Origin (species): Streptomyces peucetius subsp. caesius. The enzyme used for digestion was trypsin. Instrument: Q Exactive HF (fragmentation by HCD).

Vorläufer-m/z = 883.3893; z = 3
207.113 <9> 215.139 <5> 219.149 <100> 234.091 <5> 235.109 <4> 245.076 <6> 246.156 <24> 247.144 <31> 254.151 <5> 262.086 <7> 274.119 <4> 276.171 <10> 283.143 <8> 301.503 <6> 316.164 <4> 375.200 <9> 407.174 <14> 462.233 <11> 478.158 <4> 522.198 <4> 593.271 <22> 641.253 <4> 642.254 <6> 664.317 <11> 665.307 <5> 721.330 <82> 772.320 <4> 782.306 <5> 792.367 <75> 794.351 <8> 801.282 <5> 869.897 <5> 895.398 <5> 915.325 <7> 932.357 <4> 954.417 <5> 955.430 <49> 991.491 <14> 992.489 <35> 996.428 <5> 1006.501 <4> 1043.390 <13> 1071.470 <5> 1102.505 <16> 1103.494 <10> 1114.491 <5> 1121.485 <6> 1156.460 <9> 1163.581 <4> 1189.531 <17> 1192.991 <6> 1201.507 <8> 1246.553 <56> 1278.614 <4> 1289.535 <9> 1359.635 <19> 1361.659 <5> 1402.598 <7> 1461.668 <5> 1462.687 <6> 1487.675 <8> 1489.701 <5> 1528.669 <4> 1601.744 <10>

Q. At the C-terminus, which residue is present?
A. R (arginine).

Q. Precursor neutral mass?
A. 2647.146 Da, obtained as 3 × (m/z − 1.00728).

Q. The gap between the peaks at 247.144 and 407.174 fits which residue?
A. Difference 160.030, in line with cysteine (C) with carbamidomethylation (residue mass 160.031).

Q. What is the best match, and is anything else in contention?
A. FVC[+57.0215]TTDADHNQIGSFYAGAMSEAR
Estimated confidence: 99%

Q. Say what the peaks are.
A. 207.113 int(SF-CO), 219.149 a2, 234.091 int(C[+57.0215]T-CO), 235.109 int(SF), 246.156 y2, 247.144 b2, 262.086 int(C[+57.0215]T), 375.200 y3, 407.174 b3, 462.233 y4, 478.158 int(C[+57.0215]TTD), 593.271 y5, 664.317 y6, 721.330 y7, 792.367 y8, 869.897 y16++, 954.417 y18-NH3++, 955.430 y9, 1102.505 y10, 1121.485 y21++, 1189.531 y11, 1192.991 b22-H2O++, 1201.507 y22++, 1246.553 y12, 1289.535 b11, 1359.635 y13, 1402.598 b12, 1487.675 y14, 1528.669 b14-H2O, 1601.744 y15

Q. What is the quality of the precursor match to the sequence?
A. The m/z should be 883.3883 in theory, so the error is +1.1 ppm.